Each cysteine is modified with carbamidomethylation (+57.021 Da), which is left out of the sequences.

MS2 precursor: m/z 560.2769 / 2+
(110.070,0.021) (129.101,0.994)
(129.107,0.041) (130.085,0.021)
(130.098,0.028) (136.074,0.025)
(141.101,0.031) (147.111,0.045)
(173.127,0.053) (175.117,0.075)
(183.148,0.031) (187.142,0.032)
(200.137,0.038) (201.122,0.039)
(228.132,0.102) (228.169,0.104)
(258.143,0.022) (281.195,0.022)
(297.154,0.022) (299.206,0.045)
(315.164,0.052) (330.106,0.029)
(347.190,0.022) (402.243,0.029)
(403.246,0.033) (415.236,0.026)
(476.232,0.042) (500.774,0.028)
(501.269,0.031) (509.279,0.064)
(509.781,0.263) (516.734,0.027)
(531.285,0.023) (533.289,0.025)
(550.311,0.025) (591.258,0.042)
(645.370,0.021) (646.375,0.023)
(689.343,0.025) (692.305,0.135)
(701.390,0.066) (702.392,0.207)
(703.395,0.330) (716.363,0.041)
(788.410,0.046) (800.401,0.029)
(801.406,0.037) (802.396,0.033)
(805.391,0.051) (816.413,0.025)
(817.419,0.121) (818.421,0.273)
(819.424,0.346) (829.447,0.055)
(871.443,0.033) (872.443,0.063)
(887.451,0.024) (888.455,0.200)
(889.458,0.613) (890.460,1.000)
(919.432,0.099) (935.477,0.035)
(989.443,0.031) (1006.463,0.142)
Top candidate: ISNLTDEAEK
P(correct): 0.90
Calculated mass: 1118.5455 Da
Mass error: -5.6 ppm
Intensity explained: 27%
Backbone bonds with an ion: 8 of 9
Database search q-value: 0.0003
Protein: Acyl-(Acyl-carrier-protein) desaturase (Fjoh_0968, A5FLC3)
Location: 285-294
What each peak is: y1-H2O = 129.101, y1-NH3 = 130.085, y1 = 147.111, a2 = 173.127, b2 = 201.122, y2-H2O = 258.143, b3-H2O = 297.154, b3 = 315.164, y3 = 347.190, y4 = 476.232, y5 = 591.258, y6 = 692.305, y7 = 805.391, y8 = 919.432, y9-NH3 = 989.443, y9 = 1006.463

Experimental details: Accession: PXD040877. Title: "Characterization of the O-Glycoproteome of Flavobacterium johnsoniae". Organism(s): Flavobacterium johnsoniae UW101. Conditions of this sample: strain: UW101; material: soluble fraction; extract: SDS-PAGE gel bands, trypsin digest. Peptides were produced with trypsin as the protease. Instrument of acquisition: Orbitrap Fusion Lumos.